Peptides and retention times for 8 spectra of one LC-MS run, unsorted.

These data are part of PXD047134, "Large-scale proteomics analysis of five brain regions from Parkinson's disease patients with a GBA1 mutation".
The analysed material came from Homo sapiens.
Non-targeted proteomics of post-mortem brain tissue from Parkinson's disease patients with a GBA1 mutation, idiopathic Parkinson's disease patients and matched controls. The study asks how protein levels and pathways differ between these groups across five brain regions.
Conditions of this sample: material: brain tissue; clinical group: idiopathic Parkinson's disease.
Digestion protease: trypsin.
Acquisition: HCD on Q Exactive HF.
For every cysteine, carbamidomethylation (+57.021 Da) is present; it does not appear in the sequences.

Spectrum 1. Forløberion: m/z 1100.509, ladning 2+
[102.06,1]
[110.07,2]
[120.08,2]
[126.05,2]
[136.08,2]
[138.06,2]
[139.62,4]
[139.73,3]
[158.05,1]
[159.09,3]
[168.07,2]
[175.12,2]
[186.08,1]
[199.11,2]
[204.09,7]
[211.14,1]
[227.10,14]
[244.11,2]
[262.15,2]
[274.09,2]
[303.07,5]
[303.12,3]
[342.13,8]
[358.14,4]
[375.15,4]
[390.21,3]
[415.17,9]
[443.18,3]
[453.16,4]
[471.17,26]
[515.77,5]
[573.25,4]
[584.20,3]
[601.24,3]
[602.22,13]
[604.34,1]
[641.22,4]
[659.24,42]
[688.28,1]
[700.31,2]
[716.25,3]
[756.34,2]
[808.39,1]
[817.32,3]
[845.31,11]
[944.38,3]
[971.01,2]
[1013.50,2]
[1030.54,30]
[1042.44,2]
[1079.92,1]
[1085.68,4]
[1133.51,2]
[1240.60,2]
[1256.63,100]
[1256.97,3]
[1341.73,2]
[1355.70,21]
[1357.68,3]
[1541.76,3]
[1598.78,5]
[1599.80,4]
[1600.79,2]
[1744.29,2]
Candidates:
- [+42.0106]-SDPEMGWVPEPPTMTLGASR	98%
Peak identities:
[102.06,1] a1+
[110.07,2] unassigned
[120.08,2] unassigned
[126.05,2] unassigned
[136.08,2] unassigned
[138.06,2] unassigned
[139.62,4] unassigned
[139.73,3] unassigned
[158.05,1] unassigned
[159.09,3] imm(W)
[168.07,2] unassigned
[175.12,2] y1+
[186.08,1] unassigned
[199.11,2] internal PT
[204.09,7] unassigned
[211.14,1] unassigned
[227.10,14] internal PE
[244.11,2] internal GW
[262.15,2] y2+
[274.09,2] unassigned
[303.07,5] unassigned
[303.12,3] unassigned
[342.13,8] b3+
[358.14,4] internal PEM
[375.15,4] internal MGW
[390.21,3] y4+
[415.17,9] internal PEMG
[443.18,3] a4+
[453.16,4] b4-H2O+
[471.17,26] b4+
[515.77,5] y10++
[573.25,4] unassigned
[584.20,3] b5-H2O+
[601.24,3] internal PEMGW
[602.22,13] b5+
[604.34,1] y6+
[641.22,4] b6-H2O+
[659.24,42] b6+
[688.28,1] unassigned
[700.31,2] internal PEMGWV
[716.25,3] unassigned
[756.34,2] unassigned
[808.39,1] unassigned
[817.32,3] a7+
[845.31,11] b7+
[944.38,3] b8+
[971.01,2] unassigned
[1013.50,2] unassigned
[1030.54,30] y10+
[1042.44,2] unassigned
[1079.92,1] unassigned
[1085.68,4] unassigned
[1133.51,2] unassigned
[1240.60,2] unassigned
[1256.63,100] y12+
[1256.97,3] unassigned
[1341.73,2] unassigned
[1355.70,21] y13+
[1357.68,3] unassigned
[1541.76,3] unassigned
[1598.78,5] unassigned
[1599.80,4] unassigned
[1600.79,2] unassigned
[1744.29,2] unassigned
Retention time: 163.5 min

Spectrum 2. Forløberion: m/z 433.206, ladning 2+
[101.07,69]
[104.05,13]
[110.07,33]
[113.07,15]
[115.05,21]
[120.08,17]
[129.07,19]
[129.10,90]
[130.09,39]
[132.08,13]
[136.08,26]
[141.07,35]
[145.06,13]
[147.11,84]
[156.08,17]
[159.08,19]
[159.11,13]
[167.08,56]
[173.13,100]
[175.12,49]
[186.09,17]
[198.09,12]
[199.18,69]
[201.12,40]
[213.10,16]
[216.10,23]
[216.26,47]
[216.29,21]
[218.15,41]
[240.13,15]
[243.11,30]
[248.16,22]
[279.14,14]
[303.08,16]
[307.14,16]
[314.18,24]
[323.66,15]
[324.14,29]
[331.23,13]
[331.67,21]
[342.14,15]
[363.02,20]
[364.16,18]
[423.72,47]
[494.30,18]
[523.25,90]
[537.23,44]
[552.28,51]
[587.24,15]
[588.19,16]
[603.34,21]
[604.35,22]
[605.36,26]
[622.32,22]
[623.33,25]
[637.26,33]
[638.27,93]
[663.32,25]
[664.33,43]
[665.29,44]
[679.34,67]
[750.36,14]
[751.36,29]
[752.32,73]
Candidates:
- LSQACMR	95%
Peak identities:
[101.07,69] imm(Q)
[104.05,13] imm(M)
[110.07,33] unassigned
[113.07,15] unassigned
[115.05,21] unassigned
[120.08,17] unassigned
[129.07,19] unassigned
[129.10,90] unassigned
[130.09,39] unassigned
[132.08,13] unassigned
[136.08,26] unassigned
[141.07,35] unassigned
[145.06,13] unassigned
[147.11,84] unassigned
[156.08,17] unassigned
[159.08,19] unassigned
[159.11,13] unassigned
[167.08,56] unassigned
[173.13,100] a2+
[175.12,49] y1+
[186.09,17] unassigned
[198.09,12] unassigned
[199.18,69] unassigned
[201.12,40] b2+
[213.10,16] unassigned
[216.10,23] unassigned
[216.26,47] unassigned
[216.29,21] unassigned
[218.15,41] unassigned
[240.13,15] unassigned
[243.11,30] unassigned
[248.16,22] unassigned
[279.14,14] unassigned
[303.08,16] unassigned
[307.14,16] unassigned
[314.18,24] unassigned
[323.66,15] unassigned
[324.14,29] unassigned
[331.23,13] unassigned
[331.67,21] unassigned
[342.14,15] unassigned
[363.02,20] unassigned
[364.16,18] unassigned
[423.72,47] unassigned
[494.30,18] unassigned
[523.25,90] unassigned
[537.23,44] y4+
[552.28,51] unassigned
[587.24,15] unassigned
[588.19,16] unassigned
[603.34,21] unassigned
[604.35,22] unassigned
[605.36,26] unassigned
[622.32,22] unassigned
[623.33,25] unassigned
[637.26,33] unassigned
[638.27,93] unassigned
[663.32,25] unassigned
[664.33,43] unassigned
[665.29,44] y5+
[679.34,67] unassigned
[750.36,14] unassigned
[751.36,29] unassigned
[752.32,73] y6+
Retention time: 26.4 min

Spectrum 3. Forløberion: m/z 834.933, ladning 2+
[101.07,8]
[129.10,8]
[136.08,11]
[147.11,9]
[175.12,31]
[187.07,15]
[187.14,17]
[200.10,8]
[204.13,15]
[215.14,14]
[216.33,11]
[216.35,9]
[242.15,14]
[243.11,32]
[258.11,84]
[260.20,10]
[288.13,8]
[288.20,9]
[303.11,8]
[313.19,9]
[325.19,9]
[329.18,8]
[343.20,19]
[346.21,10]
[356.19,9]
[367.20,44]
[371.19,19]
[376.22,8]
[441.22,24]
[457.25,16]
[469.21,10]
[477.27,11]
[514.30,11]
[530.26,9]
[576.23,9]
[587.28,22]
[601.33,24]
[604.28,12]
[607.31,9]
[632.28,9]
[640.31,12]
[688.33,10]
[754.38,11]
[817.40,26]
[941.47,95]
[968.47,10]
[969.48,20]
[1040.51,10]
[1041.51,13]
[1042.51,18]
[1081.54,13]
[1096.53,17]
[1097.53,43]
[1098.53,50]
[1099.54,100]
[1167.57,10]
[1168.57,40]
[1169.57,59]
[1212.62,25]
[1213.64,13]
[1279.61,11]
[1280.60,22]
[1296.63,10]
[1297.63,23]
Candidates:
- TLNQLGTPQDSPELR	99%
Peak identities:
[101.07,8] imm(Q)
[129.10,8] unassigned
[136.08,11] unassigned
[147.11,9] unassigned
[175.12,31] y1+
[187.07,15] unassigned
[187.14,17] a2+
[200.10,8] unassigned
[204.13,15] unassigned
[215.14,14] b2+
[216.33,11] unassigned
[216.35,9] unassigned
[242.15,14] unassigned
[243.11,32] unassigned
[258.11,84] unassigned
[260.20,10] unassigned
[288.13,8] unassigned
[288.20,9] y2+
[303.11,8] unassigned
[313.19,9] unassigned
[325.19,9] unassigned
[329.18,8] b3+
[343.20,19] unassigned
[346.21,10] unassigned
[356.19,9] internal LNQ
[367.20,44] unassigned
[371.19,19] unassigned
[376.22,8] unassigned
[441.22,24] unassigned
[457.25,16] b4+
[469.21,10] unassigned
[477.27,11] unassigned
[514.30,11] y4+
[530.26,9] unassigned
[576.23,9] unassigned
[587.28,22] unassigned
[601.33,24] y5+
[604.28,12] unassigned
[607.31,9] unassigned
[632.28,9] unassigned
[640.31,12] unassigned
[688.33,10] unassigned
[754.38,11] unassigned
[817.40,26] unassigned
[941.47,95] y8+
[968.47,10] unassigned
[969.48,20] unassigned
[1040.51,10] unassigned
[1041.51,13] unassigned
[1042.51,18] y9+
[1081.54,13] unassigned
[1096.53,17] unassigned
[1097.53,43] unassigned
[1098.53,50] unassigned
[1099.54,100] y10+
[1167.57,10] unassigned
[1168.57,40] unassigned
[1169.57,59] unassigned
[1212.62,25] y11+
[1213.64,13] unassigned
[1279.61,11] unassigned
[1280.60,22] unassigned
[1296.63,10] unassigned
[1297.63,23] unassigned
Looks chimeric with: ADALQAGASQFETSAAK, charge 2, m/z 833.41; its peaks: y1+ at 147.11 | b2+ at 187.07 | b3+ at 258.11 | b4+ at 371.19 | y4+ at 376.22 | y5+ at 477.27 | y9+ at 968.47 | y11+ at 1096.53 | y12+ at 1167.57
Retention time: 85.4 min

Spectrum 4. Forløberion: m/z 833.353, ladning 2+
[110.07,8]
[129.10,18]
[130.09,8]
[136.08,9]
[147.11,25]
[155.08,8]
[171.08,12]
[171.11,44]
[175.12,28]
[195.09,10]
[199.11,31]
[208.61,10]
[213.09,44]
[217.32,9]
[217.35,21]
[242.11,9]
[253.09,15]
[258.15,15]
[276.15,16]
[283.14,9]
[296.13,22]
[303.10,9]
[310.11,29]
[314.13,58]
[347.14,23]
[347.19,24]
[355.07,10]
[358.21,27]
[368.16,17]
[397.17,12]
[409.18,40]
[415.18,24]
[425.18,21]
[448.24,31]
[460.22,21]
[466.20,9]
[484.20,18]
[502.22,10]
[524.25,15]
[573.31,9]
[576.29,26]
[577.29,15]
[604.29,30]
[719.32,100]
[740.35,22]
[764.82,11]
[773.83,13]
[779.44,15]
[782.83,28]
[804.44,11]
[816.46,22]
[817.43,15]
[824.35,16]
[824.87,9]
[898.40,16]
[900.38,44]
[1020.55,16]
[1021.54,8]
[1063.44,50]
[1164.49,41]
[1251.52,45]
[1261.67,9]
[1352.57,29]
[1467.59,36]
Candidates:
- TPDTSTYCYETAEK	99%
Peak identities:
[110.07,8] unassigned
[129.10,18] y1-H2O+
[130.09,8] y1-NH3+
[136.08,9] imm(Y)
[147.11,25] y1+
[155.08,8] unassigned
[171.08,12] unassigned
[171.11,44] a2+
[175.12,28] unassigned
[195.09,10] unassigned
[199.11,31] b2+
[208.61,10] unassigned
[213.09,44] internal PD
[217.32,9] unassigned
[217.35,21] unassigned
[242.11,9] unassigned
[253.09,15] unassigned
[258.15,15] y2-H2O+
[276.15,16] y2+
[283.14,9] unassigned
[296.13,22] b3-H2O+
[303.10,9] unassigned
[310.11,29] unassigned
[314.13,58] b3+
[347.14,23] unassigned
[347.19,24] y3+
[355.07,10] unassigned
[358.21,27] unassigned
[368.16,17] unassigned
[397.17,12] b4-H2O+
[409.18,40] unassigned
[415.18,24] b4+
[425.18,21] unassigned
[448.24,31] y4+
[460.22,21] unassigned
[466.20,9] unassigned
[484.20,18] b5-H2O+
[502.22,10] b5+
[524.25,15] unassigned
[573.31,9] unassigned
[576.29,26] unassigned
[577.29,15] y5+
[604.29,30] unassigned
[719.32,100] unassigned
[740.35,22] y6+
[764.82,11] unassigned
[773.83,13] y13-H2O++
[779.44,15] unassigned
[782.83,28] y13++
[804.44,11] unassigned
[816.46,22] unassigned
[817.43,15] unassigned
[824.35,16] p-H2O++
[824.87,9] unassigned
[898.40,16] unassigned
[900.38,44] y7+
[1020.55,16] unassigned
[1021.54,8] unassigned
[1063.44,50] y8+
[1164.49,41] y9+
[1251.52,45] y10+
[1261.67,9] unassigned
[1352.57,29] y11+
[1467.59,36] y12+
Retention time: 54.0 min

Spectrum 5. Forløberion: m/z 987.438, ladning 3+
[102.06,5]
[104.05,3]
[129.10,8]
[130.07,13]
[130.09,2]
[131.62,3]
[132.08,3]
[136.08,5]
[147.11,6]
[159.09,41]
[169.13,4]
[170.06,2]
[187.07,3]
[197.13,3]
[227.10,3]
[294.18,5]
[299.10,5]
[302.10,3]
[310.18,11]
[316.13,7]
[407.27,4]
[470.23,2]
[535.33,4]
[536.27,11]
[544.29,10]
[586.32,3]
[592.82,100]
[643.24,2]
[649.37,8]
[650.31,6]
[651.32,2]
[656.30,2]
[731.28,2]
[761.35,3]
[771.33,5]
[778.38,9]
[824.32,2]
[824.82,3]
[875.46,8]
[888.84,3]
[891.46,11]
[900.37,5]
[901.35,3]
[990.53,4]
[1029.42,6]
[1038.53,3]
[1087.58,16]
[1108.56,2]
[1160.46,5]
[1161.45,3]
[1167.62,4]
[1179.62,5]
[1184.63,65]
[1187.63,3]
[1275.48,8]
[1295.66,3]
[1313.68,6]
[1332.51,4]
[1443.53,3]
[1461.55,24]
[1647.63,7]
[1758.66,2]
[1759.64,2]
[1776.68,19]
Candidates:
- KPEDWDEEMDGEWEPPVIQNPEYK	99%
Peak identities:
[102.06,5] imm(E)
[104.05,3] imm(M)
[129.10,8] y1-H2O+
[130.07,13] unassigned
[130.09,2] y1-NH3+
[131.62,3] unassigned
[132.08,3] unassigned
[136.08,5] imm(Y)
[147.11,6] y1+
[159.09,41] imm(W)
[169.13,4] internal PV-CO
[170.06,2] unassigned
[187.07,3] internal GE
[197.13,3] internal PV
[227.10,3] b4-NH3++
[294.18,5] internal PPV
[299.10,5] unassigned
[302.10,3] internal DGE
[310.18,11] y2+
[316.13,7] internal EW
[407.27,4] internal PPVI
[470.23,2] b4+
[535.33,4] unassigned
[536.27,11] y4+
[544.29,10] y9++
[586.32,3] unassigned
[592.82,100] y10++
[643.24,2] internal PEDWD
[649.37,8] internal PPVIQN
[650.31,6] y5+
[651.32,2] unassigned
[656.30,2] b5+
[731.28,2] b12++
[761.35,3] y6-NH3+
[771.33,5] b6+
[778.38,9] y6+
[824.32,2] b13++
[824.82,3] b13++ M+1
[875.46,8] unassigned
[888.84,3] b14++
[891.46,11] y7+
[900.37,5] b7+
[901.35,3] unassigned
[990.53,4] y8+
[1029.42,6] b8+
[1038.53,3] unassigned
[1087.58,16] y9+
[1108.56,2] unassigned
[1160.46,5] b9+
[1161.45,3] unassigned
[1167.62,4] y10-NH3+
[1179.62,5] unassigned
[1184.63,65] y10+
[1187.63,3] unassigned
[1275.48,8] b10+
[1295.66,3] y11-H2O+
[1313.68,6] y11+
[1332.51,4] b11+
[1443.53,3] b12-H2O+
[1461.55,24] b12+
[1647.63,7] b13+
[1758.66,2] b14-H2O+
[1759.64,2] b14-NH3+
[1776.68,19] b14+
Retention time: 138.7 min

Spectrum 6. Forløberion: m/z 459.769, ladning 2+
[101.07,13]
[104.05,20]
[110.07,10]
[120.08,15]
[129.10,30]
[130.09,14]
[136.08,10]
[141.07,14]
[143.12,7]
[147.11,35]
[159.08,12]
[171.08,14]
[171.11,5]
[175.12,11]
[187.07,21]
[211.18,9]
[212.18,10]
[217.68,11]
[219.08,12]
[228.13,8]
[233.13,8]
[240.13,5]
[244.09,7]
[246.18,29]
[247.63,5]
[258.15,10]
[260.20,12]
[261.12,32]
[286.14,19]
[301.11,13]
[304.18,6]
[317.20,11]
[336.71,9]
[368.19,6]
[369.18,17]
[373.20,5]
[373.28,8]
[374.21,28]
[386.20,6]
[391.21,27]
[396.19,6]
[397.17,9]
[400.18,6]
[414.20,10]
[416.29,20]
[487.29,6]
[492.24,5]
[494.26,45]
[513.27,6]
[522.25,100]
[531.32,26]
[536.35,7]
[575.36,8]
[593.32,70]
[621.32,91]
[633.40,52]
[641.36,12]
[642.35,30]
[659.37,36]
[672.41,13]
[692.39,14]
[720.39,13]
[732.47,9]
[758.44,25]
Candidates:
- ADVPYILK	99%
Peak identities:
[101.07,13] unassigned
[104.05,20] unassigned
[110.07,10] unassigned
[120.08,15] unassigned
[129.10,30] y1-H2O+
[130.09,14] y1-NH3+
[136.08,10] imm(Y)
[141.07,14] unassigned
[143.12,7] unassigned
[147.11,35] y1+
[159.08,12] a2+
[171.08,14] unassigned
[171.11,5] unassigned
[175.12,11] unassigned
[187.07,21] b2+
[211.18,9] unassigned
[212.18,10] unassigned
[217.68,11] unassigned
[219.08,12] unassigned
[228.13,8] unassigned
[233.13,8] unassigned
[240.13,5] unassigned
[244.09,7] unassigned
[246.18,29] unassigned
[247.63,5] unassigned
[258.15,10] a3+
[260.20,12] y2+
[261.12,32] unassigned
[286.14,19] b3+
[301.11,13] unassigned
[304.18,6] unassigned
[317.20,11] y5++
[336.71,9] unassigned
[368.19,6] unassigned
[369.18,17] unassigned
[373.20,5] unassigned
[373.28,8] y3+
[374.21,28] unassigned
[386.20,6] unassigned
[391.21,27] unassigned
[396.19,6] unassigned
[397.17,9] unassigned
[400.18,6] unassigned
[414.20,10] unassigned
[416.29,20] unassigned
[487.29,6] unassigned
[492.24,5] unassigned
[494.26,45] unassigned
[513.27,6] unassigned
[522.25,100] unassigned
[531.32,26] unassigned
[536.35,7] y4+
[575.36,8] unassigned
[593.32,70] unassigned
[621.32,91] unassigned
[633.40,52] y5+
[641.36,12] unassigned
[642.35,30] unassigned
[659.37,36] unassigned
[672.41,13] unassigned
[692.39,14] unassigned
[720.39,13] unassigned
[732.47,9] y6+
[758.44,25] unassigned
Looks chimeric with: RFSMVVQDGIVK, charge 3, m/z 460.26; its peaks: y2+ at 246.18 | b2+ at 304.18 | b3+ at 391.21 | y4+ at 416.29 | b4+ at 522.25 | y5+ at 531.32 | b5+ at 621.32 | y6+ at 659.37 | b6+ at 720.39 | y7+ at 758.44
Retention time: 96.3 min

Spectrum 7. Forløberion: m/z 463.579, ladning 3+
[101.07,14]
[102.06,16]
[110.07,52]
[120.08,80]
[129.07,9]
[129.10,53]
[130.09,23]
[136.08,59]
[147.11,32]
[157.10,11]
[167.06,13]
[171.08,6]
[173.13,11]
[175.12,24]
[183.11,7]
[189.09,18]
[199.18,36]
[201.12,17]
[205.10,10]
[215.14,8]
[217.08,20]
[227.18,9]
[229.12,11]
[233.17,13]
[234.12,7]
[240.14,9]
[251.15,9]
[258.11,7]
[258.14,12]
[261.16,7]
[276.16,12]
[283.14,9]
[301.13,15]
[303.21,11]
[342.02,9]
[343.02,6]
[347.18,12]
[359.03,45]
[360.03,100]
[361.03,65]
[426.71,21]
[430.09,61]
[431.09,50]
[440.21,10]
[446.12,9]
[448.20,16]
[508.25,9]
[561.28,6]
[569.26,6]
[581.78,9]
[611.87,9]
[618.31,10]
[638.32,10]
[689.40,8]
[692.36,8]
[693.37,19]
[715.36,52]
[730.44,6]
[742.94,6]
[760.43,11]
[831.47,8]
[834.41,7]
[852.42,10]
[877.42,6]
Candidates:
- ILFYHPNEVEK	99%
Peak identities:
[101.07,14] unassigned
[102.06,16] imm(E)
[110.07,52] imm(H)
[120.08,80] imm(F)
[129.07,9] unassigned
[129.10,53] y1-H2O+
[130.09,23] y1-NH3+
[136.08,59] imm(Y)
[147.11,32] y1+
[157.10,11] unassigned
[167.06,13] unassigned
[171.08,6] unassigned
[173.13,11] unassigned
[175.12,24] unassigned
[183.11,7] unassigned
[189.09,18] unassigned
[199.18,36] a2+
[201.12,17] unassigned
[205.10,10] unassigned
[215.14,8] unassigned
[217.08,20] unassigned
[227.18,9] b2+
[229.12,11] unassigned
[233.17,13] unassigned
[234.12,7] unassigned
[240.14,9] unassigned
[251.15,9] unassigned
[258.11,7] unassigned
[258.14,12] y2-H2O+
[261.16,7] unassigned
[276.16,12] y2+
[283.14,9] unassigned
[301.13,15] unassigned
[303.21,11] unassigned
[342.02,9] unassigned
[343.02,6] unassigned
[347.18,12] unassigned
[359.03,45] unassigned
[360.03,100] unassigned
[361.03,65] unassigned
[426.71,21] y7++
[430.09,61] unassigned
[431.09,50] unassigned
[440.21,10] internal PNEV
[446.12,9] unassigned
[448.20,16] internal FYH
[508.25,9] y8++
[561.28,6] unassigned
[569.26,6] internal PNEVE
[581.78,9] y9++
[611.87,9] unassigned
[618.31,10] y5+
[638.32,10] y10++
[689.40,8] unassigned
[692.36,8] unassigned
[693.37,19] unassigned
[715.36,52] y6+
[730.44,6] unassigned
[742.94,6] unassigned
[760.43,11] unassigned
[831.47,8] unassigned
[834.41,7] y7-H2O+
[852.42,10] y7+
[877.42,6] unassigned
Retention time: 85.5 min

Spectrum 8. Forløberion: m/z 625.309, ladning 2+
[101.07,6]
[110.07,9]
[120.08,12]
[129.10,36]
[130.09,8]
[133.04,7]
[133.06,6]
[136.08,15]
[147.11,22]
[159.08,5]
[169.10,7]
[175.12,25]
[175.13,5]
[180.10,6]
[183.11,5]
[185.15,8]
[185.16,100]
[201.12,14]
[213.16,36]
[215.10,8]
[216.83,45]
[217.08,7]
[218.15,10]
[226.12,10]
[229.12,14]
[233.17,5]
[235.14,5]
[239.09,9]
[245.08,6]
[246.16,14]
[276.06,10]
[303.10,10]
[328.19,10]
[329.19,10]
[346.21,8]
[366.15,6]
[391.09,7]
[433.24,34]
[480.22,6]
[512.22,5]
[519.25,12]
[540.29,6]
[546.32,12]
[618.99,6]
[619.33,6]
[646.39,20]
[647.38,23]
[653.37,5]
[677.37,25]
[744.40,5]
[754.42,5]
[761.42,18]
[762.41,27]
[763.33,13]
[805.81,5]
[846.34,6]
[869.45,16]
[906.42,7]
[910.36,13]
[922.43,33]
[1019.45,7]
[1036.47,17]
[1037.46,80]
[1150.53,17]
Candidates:
- VLDCDTISQAK	99%
Peak identities:
[101.07,6] imm(Q)
[110.07,9] unassigned
[120.08,12] unassigned
[129.10,36] y1-H2O+
[130.09,8] y1-NH3+
[133.04,7] imm(C(cam))
[133.06,6] unassigned
[136.08,15] unassigned
[147.11,22] y1+
[159.08,5] unassigned
[169.10,7] unassigned
[175.12,25] unassigned
[175.13,5] unassigned
[180.10,6] unassigned
[183.11,5] unassigned
[185.15,8] unassigned
[185.16,100] a2+
[201.12,14] y2-NH3+
[213.16,36] b2+
[215.10,8] unassigned
[216.83,45] unassigned
[217.08,7] unassigned
[218.15,10] y2+
[226.12,10] unassigned
[229.12,14] internal LD
[233.17,5] unassigned
[235.14,5] unassigned
[239.09,9] unassigned
[245.08,6] unassigned
[246.16,14] unassigned
[276.06,10] internal DC
[303.10,10] unassigned
[328.19,10] b3+
[329.19,10] y3-NH3+
[346.21,8] y3+
[366.15,6] unassigned
[391.09,7] internal DCD
[433.24,34] y4+
[480.22,6] unassigned
[512.22,5] unassigned
[519.25,12] unassigned
[540.29,6] unassigned
[546.32,12] y5+
[618.99,6] unassigned
[619.33,6] unassigned
[646.39,20] unassigned
[647.38,23] y6+
[653.37,5] unassigned
[677.37,25] unassigned
[744.40,5] y7-H2O+
[754.42,5] unassigned
[761.42,18] unassigned
[762.41,27] y7+
[763.33,13] unassigned
[805.81,5] unassigned
[846.34,6] unassigned
[869.45,16] unassigned
[906.42,7] unassigned
[910.36,13] unassigned
[922.43,33] y8+
[1019.45,7] y9-H2O+
[1036.47,17] unassigned
[1037.46,80] y9+
[1150.53,17] y10+
Retention time: 54.6 min